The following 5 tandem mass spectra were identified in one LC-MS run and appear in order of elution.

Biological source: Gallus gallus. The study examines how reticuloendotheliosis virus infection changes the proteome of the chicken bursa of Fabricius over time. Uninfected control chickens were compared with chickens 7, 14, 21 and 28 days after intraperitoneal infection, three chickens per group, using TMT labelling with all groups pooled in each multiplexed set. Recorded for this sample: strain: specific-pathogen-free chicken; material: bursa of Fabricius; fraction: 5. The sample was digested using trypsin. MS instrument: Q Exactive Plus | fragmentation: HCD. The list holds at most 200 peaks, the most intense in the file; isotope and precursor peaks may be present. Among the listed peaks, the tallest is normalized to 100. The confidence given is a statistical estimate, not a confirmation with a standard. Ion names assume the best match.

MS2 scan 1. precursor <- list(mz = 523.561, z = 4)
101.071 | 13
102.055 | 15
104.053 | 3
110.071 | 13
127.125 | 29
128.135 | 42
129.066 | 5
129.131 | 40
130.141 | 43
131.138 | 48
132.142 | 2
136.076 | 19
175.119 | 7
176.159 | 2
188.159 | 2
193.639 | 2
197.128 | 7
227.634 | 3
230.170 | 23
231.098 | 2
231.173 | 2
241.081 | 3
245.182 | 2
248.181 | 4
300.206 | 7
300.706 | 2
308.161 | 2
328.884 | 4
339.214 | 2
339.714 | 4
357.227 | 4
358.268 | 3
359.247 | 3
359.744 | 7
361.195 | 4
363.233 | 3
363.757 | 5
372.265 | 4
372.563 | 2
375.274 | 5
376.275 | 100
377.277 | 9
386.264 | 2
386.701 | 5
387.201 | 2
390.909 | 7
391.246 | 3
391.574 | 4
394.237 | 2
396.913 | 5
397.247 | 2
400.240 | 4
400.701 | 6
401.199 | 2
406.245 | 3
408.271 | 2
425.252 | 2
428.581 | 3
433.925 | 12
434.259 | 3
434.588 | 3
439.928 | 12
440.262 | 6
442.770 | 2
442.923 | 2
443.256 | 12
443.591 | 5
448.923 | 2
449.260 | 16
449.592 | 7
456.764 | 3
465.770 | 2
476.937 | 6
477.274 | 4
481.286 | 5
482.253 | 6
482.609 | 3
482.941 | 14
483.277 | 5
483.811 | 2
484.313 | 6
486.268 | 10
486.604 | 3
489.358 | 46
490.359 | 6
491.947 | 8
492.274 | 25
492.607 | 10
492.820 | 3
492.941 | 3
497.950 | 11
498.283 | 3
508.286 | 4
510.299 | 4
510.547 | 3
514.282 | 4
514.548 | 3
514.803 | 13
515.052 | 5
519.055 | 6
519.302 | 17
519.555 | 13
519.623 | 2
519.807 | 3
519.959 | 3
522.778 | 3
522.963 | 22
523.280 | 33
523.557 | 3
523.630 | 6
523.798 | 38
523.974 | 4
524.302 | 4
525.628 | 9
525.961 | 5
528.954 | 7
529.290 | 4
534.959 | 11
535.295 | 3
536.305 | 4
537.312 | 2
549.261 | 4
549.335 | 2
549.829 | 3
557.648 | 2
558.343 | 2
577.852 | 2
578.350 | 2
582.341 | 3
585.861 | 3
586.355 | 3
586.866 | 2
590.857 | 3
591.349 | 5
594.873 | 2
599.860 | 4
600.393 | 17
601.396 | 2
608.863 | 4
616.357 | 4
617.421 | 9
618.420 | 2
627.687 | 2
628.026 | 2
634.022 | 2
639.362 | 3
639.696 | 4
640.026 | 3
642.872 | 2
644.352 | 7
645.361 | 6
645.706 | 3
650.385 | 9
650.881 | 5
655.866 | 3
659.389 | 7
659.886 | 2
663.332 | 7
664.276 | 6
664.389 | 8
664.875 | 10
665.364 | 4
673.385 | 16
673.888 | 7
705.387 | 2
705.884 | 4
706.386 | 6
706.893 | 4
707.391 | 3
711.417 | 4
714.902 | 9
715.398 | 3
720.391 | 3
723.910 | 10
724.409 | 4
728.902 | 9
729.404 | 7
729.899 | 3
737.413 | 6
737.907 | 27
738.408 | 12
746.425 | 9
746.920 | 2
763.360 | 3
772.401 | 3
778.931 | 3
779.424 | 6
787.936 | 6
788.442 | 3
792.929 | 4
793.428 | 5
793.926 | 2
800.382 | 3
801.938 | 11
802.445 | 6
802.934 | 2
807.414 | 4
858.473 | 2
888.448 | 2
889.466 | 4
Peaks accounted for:
m/z 376.275: y(1) +K(+229.16)
m/z 489.358: y(2) +I
m/z 245.182: y(2)++
m/z 617.421: y(3) +Q
m/z 193.639: b(1)++ +(+229.16)-R
m/z 372.265: b(2)++ +K(+229.16)
m/z 558.343: b(5)++ +PQM(+15.99)
m/z 372.563: b(5)+++
m/z 608.863: b(6)++ +T
m/z 406.245: b(6)+++
m/z 673.385: b(7)++ +E
m/z 449.260: b(7)+++
m/z 737.907: b(8)++ +E
m/z 492.274: b(8)+++
m/z 801.938: b(9)++ +Q
m/z 534.959: b(9)+++
m/z 858.473: b(10)++ +I
m/z 359.247: y(1)-NH3
m/z 600.393: y(3)-NH3
m/z 363.757: b(2)-NH3++
m/z 549.335: b(5)-H2O++
m/z 549.829: b(5)-NH3++
m/z 599.860: b(6)-H2O++
m/z 664.875: b(7)-NH3++
m/z 728.902: b(8)-H2O++
m/z 792.929: b(9)-H2O++
m/z 793.428: b(9)-NH3++
m/z 519.055: parent-H2O++++
m/z 519.302: parent-NH3++++
m/z 523.557: parent++++
m/z 231.098: internal TE
m/z 101.071: imm. Q
m/z 102.055: imm. E
m/z 104.053: imm. M
m/z 230.170: whole tag
m/z 127.125: reporter
m/z 128.135: reporter
m/z 129.131: reporter
m/z 130.141: reporter
m/z 131.138: reporter
m/z 132.142: reporter M+1
m/z 231.173: whole tag M+1
m/z 377.277: y(1) M+1
m/z 449.592: b(7)+++ M+1
m/z 490.359: y(2) M+1
m/z 492.607: b(8)+++ M+1
m/z 492.941: b(8)+++ M+2
m/z 519.555: parent-NH3++++ M+1
m/z 519.807: parent-NH3++++ M+2
m/z 535.295: b(9)+++ M+1
m/z 601.396: y(3)-NH3 M+1
m/z 618.420: y(3) M+1
m/z 673.888: b(7)++ M+1
m/z 729.404: b(8)-H2O++ M+1
m/z 729.899: b(8)-H2O++ M+2
m/z 738.408: b(8)++ M+1
m/z 793.926: b(9)-NH3++ M+1
m/z 802.445: b(9)++ M+1
Possible sequences:
  (+229.16)-RK(+229.16)PQM(+15.99)TEEQIK(+229.16)	99%

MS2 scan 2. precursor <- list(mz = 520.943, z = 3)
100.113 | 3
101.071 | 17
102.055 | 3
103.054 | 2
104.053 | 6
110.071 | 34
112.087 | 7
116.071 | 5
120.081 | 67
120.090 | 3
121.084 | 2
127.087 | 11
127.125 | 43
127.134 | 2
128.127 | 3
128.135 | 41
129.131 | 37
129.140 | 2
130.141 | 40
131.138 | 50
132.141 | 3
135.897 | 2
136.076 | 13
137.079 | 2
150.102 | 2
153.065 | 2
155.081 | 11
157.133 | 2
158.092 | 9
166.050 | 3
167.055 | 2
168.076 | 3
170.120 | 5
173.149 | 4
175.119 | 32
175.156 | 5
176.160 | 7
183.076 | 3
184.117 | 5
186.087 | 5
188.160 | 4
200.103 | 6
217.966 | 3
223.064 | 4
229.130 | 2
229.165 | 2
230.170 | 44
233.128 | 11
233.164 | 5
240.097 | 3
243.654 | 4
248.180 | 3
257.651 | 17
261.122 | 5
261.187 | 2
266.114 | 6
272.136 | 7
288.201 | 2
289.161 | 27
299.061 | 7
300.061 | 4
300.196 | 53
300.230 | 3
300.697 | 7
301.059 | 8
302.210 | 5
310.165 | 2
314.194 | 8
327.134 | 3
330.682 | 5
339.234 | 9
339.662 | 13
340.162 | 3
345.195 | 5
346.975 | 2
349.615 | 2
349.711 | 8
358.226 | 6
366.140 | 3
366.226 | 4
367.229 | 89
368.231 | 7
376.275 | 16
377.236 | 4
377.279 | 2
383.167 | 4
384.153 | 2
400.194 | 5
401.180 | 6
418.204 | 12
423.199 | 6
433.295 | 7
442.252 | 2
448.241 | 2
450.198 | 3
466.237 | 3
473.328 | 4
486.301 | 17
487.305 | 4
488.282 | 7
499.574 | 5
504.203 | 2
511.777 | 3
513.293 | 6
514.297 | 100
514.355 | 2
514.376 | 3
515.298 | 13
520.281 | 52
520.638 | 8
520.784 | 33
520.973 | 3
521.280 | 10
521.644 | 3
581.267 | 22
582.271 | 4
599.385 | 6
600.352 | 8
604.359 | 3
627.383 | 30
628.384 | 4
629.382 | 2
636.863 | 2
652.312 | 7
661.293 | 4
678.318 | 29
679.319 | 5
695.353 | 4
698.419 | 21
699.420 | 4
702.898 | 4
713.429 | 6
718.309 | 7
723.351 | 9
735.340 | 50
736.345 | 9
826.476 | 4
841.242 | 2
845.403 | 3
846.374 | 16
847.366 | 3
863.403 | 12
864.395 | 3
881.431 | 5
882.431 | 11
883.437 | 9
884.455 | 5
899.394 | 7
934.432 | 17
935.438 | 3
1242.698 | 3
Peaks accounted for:
m/z 175.119: y(1) +R
m/z 289.161: y(2) +N
m/z 418.204: y(3) +E
m/z 581.267: y(4) +Y
m/z 678.318: y(5) +P
m/z 339.662: y(5)++
m/z 735.340: y(6) +G
m/z 863.403: y(7) +Q
m/z 934.432: y(8) +A
m/z 367.229: b(1) +(+229.16)-H
m/z 184.117: b(1)++
m/z 514.297: b(2) +F
m/z 257.651: b(2)++
m/z 627.383: b(3) +I
m/z 314.194: b(3)++
m/z 698.419: b(4) +A
m/z 349.711: b(4)++
m/z 826.476: b(5) +Q
m/z 442.252: b(6)++ +G
m/z 158.092: y(1)-NH3
m/z 272.136: y(2)-NH3
m/z 400.194: y(3)-H2O
m/z 401.180: y(3)-NH3
m/z 661.293: y(5)-NH3
m/z 718.309: y(6)-NH3
m/z 846.374: y(7)-NH3
m/z 423.199: y(7)-H2O++
m/z 339.234: a(1)
m/z 486.301: a(2)
m/z 599.385: a(3)
m/z 127.087: internal GP-CO
m/z 155.081: internal GP
m/z 186.087: internal QG
m/z 200.103: internal AQ
m/z 233.128: internal PY-CO
m/z 261.122: internal PY
m/z 101.071: imm. Q
m/z 102.055: imm. E
m/z 110.071: imm. H
m/z 112.087: imm. R-NH3
m/z 120.081: imm. F
m/z 136.076: imm. Y
m/z 230.170: whole tag
m/z 127.125: reporter
m/z 127.134: reporter
m/z 128.127: reporter
m/z 128.135: reporter
m/z 129.131: reporter
m/z 129.140: reporter
m/z 130.141: reporter
m/z 131.138: reporter
m/z 121.084: imm. F M+1
m/z 132.141: reporter M+1
m/z 137.079: imm. Y M+1
m/z 340.162: y(5)++ M+1
m/z 368.231: b(1) M+1
m/z 487.305: a(2) M+1
m/z 515.298: b(2) M+1
m/z 582.271: y(4) M+1
m/z 628.384: b(3) M+1
m/z 629.382: b(3) M+2
m/z 679.319: y(5) M+1
m/z 699.420: b(4) M+1
m/z 736.345: y(6) M+1
m/z 935.438: y(8) M+1
Possible sequences:
  (+229.16)-HFIAQGPYENR	99%

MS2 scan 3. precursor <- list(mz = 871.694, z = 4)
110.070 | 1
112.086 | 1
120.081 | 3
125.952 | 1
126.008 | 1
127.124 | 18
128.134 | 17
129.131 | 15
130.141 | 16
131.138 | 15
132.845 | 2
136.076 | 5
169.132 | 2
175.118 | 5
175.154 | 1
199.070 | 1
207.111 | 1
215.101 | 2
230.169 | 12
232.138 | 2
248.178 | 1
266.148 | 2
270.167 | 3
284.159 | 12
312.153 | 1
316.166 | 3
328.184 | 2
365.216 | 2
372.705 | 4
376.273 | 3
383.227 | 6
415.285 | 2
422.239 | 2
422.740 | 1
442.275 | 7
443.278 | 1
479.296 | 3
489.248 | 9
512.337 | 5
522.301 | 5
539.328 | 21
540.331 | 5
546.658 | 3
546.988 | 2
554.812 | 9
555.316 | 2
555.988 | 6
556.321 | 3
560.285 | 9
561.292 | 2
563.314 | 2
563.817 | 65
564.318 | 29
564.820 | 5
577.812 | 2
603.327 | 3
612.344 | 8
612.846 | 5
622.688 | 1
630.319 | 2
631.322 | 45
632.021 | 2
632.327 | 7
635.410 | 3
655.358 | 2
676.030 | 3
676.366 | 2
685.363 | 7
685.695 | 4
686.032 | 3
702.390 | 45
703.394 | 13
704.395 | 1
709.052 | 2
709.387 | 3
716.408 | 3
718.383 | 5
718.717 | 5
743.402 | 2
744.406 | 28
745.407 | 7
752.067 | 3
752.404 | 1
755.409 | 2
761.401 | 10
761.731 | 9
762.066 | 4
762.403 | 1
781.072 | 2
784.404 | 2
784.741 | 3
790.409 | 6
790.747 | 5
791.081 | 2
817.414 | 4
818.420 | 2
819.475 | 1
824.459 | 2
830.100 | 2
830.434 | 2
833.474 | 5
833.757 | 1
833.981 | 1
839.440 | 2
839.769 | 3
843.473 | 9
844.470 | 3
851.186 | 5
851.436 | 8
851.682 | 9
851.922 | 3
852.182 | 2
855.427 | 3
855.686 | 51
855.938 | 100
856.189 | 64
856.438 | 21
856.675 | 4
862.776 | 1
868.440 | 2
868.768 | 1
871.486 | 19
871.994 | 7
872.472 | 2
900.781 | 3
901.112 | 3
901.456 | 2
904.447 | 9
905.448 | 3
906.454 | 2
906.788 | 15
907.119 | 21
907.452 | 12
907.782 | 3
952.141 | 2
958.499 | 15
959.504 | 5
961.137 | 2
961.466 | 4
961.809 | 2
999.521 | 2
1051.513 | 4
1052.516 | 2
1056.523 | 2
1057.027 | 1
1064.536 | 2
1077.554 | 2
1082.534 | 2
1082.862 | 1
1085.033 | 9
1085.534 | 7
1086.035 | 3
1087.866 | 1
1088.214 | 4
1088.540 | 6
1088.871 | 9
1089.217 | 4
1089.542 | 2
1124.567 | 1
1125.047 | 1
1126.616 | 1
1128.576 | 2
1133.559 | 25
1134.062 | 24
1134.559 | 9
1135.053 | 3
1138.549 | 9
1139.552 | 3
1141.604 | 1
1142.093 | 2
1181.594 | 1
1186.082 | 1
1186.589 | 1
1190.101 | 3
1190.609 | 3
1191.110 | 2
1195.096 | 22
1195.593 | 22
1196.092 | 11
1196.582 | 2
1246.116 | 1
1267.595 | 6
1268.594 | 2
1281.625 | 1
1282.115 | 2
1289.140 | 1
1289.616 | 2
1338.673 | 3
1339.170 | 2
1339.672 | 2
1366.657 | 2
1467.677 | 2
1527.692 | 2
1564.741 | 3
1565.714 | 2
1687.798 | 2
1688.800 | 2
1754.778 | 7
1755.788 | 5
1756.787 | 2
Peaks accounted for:
m/z 175.118: y(1) +R
m/z 232.138: y(2) +G
m/z 442.275: y(4) +PL
m/z 539.328: y(5) +P
m/z 270.167: y(5)++
m/z 702.390: y(6) +Y
m/z 817.414: y(7) +D
m/z 904.447: y(8) +S
m/z 1051.513: y(9) +F
m/z 1138.549: y(10) +S
m/z 1267.595: y(11) +E
m/z 1366.657: y(12) +V
m/z 1754.778: y(15) +PMC(+57.02)
m/z 1056.523: y(16)++ +K(+229.16)
m/z 1085.033: y(17)++ +G
m/z 1133.559: y(18)++ +P
m/z 1190.101: y(19)++ +I
m/z 489.248: b(3) +(+229.16)-SGD
m/z 560.285: b(4) +A
m/z 631.322: b(5) +A
m/z 744.406: b(6) +I
m/z 843.473: b(7) +V
m/z 958.499: b(8) +D
m/z 522.301: y(5)-NH3
m/z 685.363: y(6)-NH3
m/z 1125.047: y(18)-NH3++
m/z 1181.594: y(19)-NH3++
m/z 603.327: a(5)
m/z 716.408: a(6)
m/z 855.686: parent-CH4SO++++
m/z 328.184: internal IVD
m/z 365.216: internal PPLG
m/z 512.337: internal PGK(+229.16)
m/z 112.086: imm. R-NH3
m/z 120.081: imm. F
m/z 136.076: imm. Y
m/z 230.169: whole tag
m/z 127.124: reporter
m/z 128.134: reporter
m/z 129.131: reporter
m/z 130.141: reporter
m/z 131.138: reporter
m/z 443.278: y(4) M+1
m/z 540.331: y(5) M+1
m/z 561.292: b(4) M+1
m/z 632.327: b(5) M+1
m/z 703.394: y(6) M+1
m/z 704.395: y(6) M+2
m/z 745.407: b(6) M+1
m/z 818.420: y(7) M+1
m/z 844.470: b(7) M+1
m/z 855.938: parent-CH4SO++++ M+1
m/z 856.189: parent-CH4SO++++ M+2
m/z 856.438: parent-CH4SO++++ M+3
m/z 905.448: y(8) M+1
m/z 906.454: y(8) M+2
m/z 959.504: b(8) M+1
m/z 1052.516: y(9) M+1
m/z 1057.027: y(16)++ M+1
m/z 1085.534: y(17)++ M+1
m/z 1086.035: y(17)++ M+2
m/z 1134.062: y(18)++ M+1
m/z 1134.559: y(18)++ M+2
m/z 1135.053: y(18)++ M+3
m/z 1139.552: y(10) M+1
m/z 1190.609: y(19)++ M+1
m/z 1191.110: y(19)++ M+2
m/z 1268.594: y(11) M+1
m/z 1755.788: y(15) M+1
m/z 1756.787: y(15) M+2
Possible sequences:
  (+229.16)-SGDAAIVDM(+15.99)IPGK(+229.16)PMC(+57.02)VESFSDYPPLGR	90%

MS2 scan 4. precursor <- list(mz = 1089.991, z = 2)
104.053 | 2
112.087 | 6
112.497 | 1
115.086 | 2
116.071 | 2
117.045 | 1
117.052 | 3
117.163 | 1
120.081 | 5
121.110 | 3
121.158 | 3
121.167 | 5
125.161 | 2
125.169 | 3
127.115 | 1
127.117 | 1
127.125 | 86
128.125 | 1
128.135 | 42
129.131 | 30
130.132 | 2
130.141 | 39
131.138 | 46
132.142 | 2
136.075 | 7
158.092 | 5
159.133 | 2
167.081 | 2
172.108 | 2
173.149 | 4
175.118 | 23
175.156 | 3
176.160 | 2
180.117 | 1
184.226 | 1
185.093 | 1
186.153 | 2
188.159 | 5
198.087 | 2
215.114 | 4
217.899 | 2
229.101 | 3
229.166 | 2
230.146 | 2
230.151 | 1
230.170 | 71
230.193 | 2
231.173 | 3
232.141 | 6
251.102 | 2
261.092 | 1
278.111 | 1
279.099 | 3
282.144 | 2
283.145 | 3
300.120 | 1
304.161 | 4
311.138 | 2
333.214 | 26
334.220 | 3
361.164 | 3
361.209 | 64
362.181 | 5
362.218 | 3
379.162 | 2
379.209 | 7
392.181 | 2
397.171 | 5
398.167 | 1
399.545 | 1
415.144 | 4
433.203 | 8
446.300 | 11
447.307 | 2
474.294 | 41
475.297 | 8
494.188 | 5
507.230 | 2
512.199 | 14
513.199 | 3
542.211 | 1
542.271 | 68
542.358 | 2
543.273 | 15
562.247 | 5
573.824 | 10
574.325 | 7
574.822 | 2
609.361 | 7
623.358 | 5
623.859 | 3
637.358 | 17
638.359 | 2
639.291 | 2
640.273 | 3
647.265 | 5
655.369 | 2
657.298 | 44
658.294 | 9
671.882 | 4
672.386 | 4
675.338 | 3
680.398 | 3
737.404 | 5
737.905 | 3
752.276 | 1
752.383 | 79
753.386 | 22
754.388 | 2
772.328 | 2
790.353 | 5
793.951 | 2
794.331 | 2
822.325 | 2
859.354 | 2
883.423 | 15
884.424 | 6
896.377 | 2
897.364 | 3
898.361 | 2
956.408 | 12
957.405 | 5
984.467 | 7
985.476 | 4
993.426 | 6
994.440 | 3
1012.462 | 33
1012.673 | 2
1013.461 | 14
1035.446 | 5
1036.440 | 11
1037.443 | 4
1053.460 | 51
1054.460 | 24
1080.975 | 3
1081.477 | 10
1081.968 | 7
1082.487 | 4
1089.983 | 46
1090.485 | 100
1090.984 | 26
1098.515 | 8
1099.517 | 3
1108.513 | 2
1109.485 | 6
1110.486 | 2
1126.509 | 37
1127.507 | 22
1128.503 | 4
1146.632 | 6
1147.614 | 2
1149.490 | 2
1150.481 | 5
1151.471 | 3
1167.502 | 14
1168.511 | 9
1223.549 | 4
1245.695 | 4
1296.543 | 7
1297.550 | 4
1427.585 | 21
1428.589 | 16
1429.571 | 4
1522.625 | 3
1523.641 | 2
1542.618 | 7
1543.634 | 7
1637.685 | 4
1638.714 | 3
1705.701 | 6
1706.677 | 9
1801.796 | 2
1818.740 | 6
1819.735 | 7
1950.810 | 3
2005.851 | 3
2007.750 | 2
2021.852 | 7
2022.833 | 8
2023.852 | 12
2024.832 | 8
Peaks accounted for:
m/z 175.118: y(1) +R
m/z 232.141: y(2) +G
m/z 379.209: y(3) +F
m/z 542.271: y(4) +Y
m/z 657.298: y(5) +D
m/z 772.328: y(6) +D
m/z 859.354: y(7) +S
m/z 956.408: y(8) +P
m/z 1053.460: y(9) +P
m/z 1167.502: y(10) +N
m/z 1296.543: y(11) +E
m/z 1427.585: y(12) +M
m/z 1542.618: y(13) +D
m/z 361.209: b(1) +(+229.16)-M
m/z 474.294: b(2) +L
m/z 637.358: b(3) +Y
m/z 752.383: b(4) +D
m/z 883.423: b(5) +M
m/z 1012.462: b(6) +E
m/z 1126.509: b(7) +N
m/z 1637.685: b(12)
m/z 158.092: y(1)-NH3
m/z 215.114: y(2)-NH3
m/z 362.181: y(3)-NH3
m/z 639.291: y(5)-H2O
m/z 640.273: y(5)-NH3
m/z 1035.446: y(9)-H2O
m/z 1036.440: y(9)-NH3
m/z 1149.490: y(10)-H2O
m/z 1150.481: y(10)-NH3
m/z 1109.485: b(7)-NH3
m/z 333.214: a(1)
m/z 446.300: a(2)
m/z 609.361: a(3)
m/z 984.467: a(6)
m/z 1098.515: a(7)
m/z 1080.975: parent-H2O++
m/z 1081.477: parent-NH3++
m/z 1089.983: parent++
m/z 167.081: internal PS-H2O
m/z 185.093: internal PS
m/z 251.102: internal YD-CO
m/z 261.092: internal ME
m/z 279.099: internal YD
m/z 282.144: internal PPS
m/z 283.145: internal YF-CO
m/z 300.120: internal PSD
m/z 311.138: internal YF
m/z 392.181: internal LYD
m/z 397.171: internal PPSD
m/z 415.144: internal PSDD
m/z 512.199: internal PPSDD
m/z 104.053: imm. M
m/z 112.087: imm. R-NH3
m/z 120.081: imm. F
m/z 136.075: imm. Y
m/z 230.170: whole tag
m/z 127.125: reporter
m/z 128.125: reporter
m/z 128.135: reporter
m/z 129.131: reporter
m/z 130.132: reporter
m/z 130.141: reporter
m/z 131.138: reporter
m/z 132.142: reporter M+1
m/z 231.173: whole tag M+1
m/z 334.220: a(1) M+1
m/z 447.307: a(2) M+1
m/z 475.297: b(2) M+1
m/z 513.199: internal PPSDD M+1
m/z 543.273: y(4) M+1
m/z 638.359: b(3) M+1
m/z 753.386: b(4) M+1
m/z 754.388: b(4) M+2
m/z 884.424: b(5) M+1
m/z 957.405: y(8) M+1
m/z 985.476: a(6) M+1
m/z 1013.461: b(6) M+1
m/z 1037.443: y(9)-NH3 M+1
m/z 1054.460: y(9) M+1
m/z 1090.485: parent++ M+1
m/z 1090.984: parent++ M+2
m/z 1099.517: a(7) M+1
m/z 1110.486: b(7)-NH3 M+1
m/z 1127.507: b(7) M+1
m/z 1128.503: b(7) M+2
m/z 1168.511: y(10) M+1
m/z 1297.550: y(11) M+1
m/z 1428.589: y(12) M+1
Possible sequences:
  (+229.16)-MLYDMENPPSDDYFGR	99%

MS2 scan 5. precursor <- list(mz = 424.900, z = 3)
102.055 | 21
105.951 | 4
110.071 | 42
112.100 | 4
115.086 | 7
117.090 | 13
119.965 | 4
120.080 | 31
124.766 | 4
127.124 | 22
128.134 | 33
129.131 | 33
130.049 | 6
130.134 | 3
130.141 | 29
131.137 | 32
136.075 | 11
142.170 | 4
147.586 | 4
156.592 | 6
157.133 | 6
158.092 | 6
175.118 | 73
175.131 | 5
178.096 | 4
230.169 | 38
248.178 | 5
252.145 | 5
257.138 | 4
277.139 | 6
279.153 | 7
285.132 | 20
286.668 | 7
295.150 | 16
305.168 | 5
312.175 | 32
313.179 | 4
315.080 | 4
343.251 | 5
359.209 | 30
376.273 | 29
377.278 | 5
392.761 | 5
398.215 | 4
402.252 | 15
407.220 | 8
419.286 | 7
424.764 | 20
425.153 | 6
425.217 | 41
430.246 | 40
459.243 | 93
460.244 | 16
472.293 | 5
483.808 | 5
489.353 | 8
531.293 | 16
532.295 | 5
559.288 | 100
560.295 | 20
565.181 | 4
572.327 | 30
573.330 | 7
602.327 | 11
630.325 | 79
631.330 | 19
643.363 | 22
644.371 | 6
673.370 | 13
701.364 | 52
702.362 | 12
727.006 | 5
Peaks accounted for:
m/z 175.118: y(1) +R
m/z 312.175: y(2) +H
m/z 156.592: y(2)++
m/z 459.243: y(3) +F
m/z 572.327: y(4) +I
m/z 286.668: y(4)++
m/z 643.363: y(5) +A
m/z 359.209: b(1) +(+229.16)-E
m/z 430.246: b(2) +A
m/z 559.288: b(3) +E
m/z 630.325: b(4) +A
m/z 701.364: b(5) +A
m/z 158.092: y(1)-NH3
m/z 295.150: y(2)-NH3
m/z 402.252: a(2)
m/z 531.293: a(3)
m/z 602.327: a(4)
m/z 673.370: a(5)
m/z 257.138: internal FH-CO
m/z 285.132: internal FH
m/z 398.215: internal IFH
m/z 102.055: imm. E
m/z 110.071: imm. H
m/z 120.080: imm. F
m/z 230.169: whole tag
m/z 127.124: reporter
m/z 128.134: reporter
m/z 129.131: reporter
m/z 130.134: reporter
m/z 130.141: reporter
m/z 131.137: reporter
m/z 313.179: y(2) M+1
m/z 460.244: y(3) M+1
m/z 532.295: a(3) M+1
m/z 560.295: b(3) M+1
m/z 573.330: y(4) M+1
m/z 631.330: b(4) M+1
m/z 644.371: y(5) M+1
m/z 702.362: b(5) M+1
Possible sequences:
  (+229.16)-EAEAAIFHR	99%